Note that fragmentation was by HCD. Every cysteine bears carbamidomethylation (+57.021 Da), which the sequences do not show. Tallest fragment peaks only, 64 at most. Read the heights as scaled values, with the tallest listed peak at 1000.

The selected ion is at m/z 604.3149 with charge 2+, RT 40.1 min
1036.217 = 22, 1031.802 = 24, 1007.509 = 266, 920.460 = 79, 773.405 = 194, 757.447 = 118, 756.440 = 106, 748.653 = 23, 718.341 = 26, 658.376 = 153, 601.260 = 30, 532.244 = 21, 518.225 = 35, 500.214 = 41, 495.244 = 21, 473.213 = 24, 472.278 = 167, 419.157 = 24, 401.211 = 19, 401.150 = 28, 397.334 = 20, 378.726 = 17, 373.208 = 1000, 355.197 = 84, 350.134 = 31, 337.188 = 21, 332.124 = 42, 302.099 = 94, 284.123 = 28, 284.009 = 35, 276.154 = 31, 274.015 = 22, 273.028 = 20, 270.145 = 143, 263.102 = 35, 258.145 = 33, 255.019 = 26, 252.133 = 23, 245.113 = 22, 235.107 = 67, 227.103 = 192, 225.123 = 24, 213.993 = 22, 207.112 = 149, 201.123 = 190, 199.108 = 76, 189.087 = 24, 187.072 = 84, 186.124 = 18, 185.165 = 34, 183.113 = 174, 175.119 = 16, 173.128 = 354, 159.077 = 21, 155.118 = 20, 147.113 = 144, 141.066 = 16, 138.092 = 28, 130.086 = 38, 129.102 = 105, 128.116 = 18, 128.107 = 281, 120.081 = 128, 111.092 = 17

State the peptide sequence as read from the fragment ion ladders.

Converting the precursor at m/z 604.3149 (2+) to neutral mass gives 1206.615 Da.

Series: y; read from: C-terminus; start: water plus a proton (19.018):
y1 147.113: +128.095 = K
y2 276.154: +129.041 = E
y3 373.208: +97.054 = P
y4 472.278: +99.070 = V
y 658.376: +186.098 = a gap consistent with W, or S + V
y 773.405: +115.029 = D
y 920.460: +147.055 = F
y 1007.509: +87.049 = S
Remainder from the last y ion to MH+: 200.11 = a gap consistent with L/I + S, or T + V

Together the steps give (200.11 Da)SFD(186.098 Da)VPEK, with each open stretch written as its mass.

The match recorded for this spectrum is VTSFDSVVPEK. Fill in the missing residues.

VT weighs 200.116, for the gap of 200.11.
SV weighs 186.100, for the gap of 186.098.
Its calculated mass is 1206.613 Da, and the precursor gives 1206.615.

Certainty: 99%
Fragment matches: y1 at 147.113, y2 at 276.154, y3 at 373.208, y4 at 472.278, y6 at 658.376, y7 at 773.405, y8 at 920.460, y9 at 1007.509, b2 at 201.123, y1-H2O at 129.102, y1-NH3 at 130.086, y2-H2O at 258.145, y3-H2O at 355.197, y9-H2O^2 at 495.244, b2-H2O at 183.113, b3-H2O at 270.145, b5-H2O at 532.244, b7-H2O at 718.341, a2 at 173.128, int(TS) at 189.087, int(PE-CO) at 199.108, int(SF-CO) at 207.112, int(PE) at 227.103, int(SF) at 235.107, int(FD) at 263.102, int(SFD-H2O) at 332.124, int(SFD) at 350.134, imm(F) at 120.081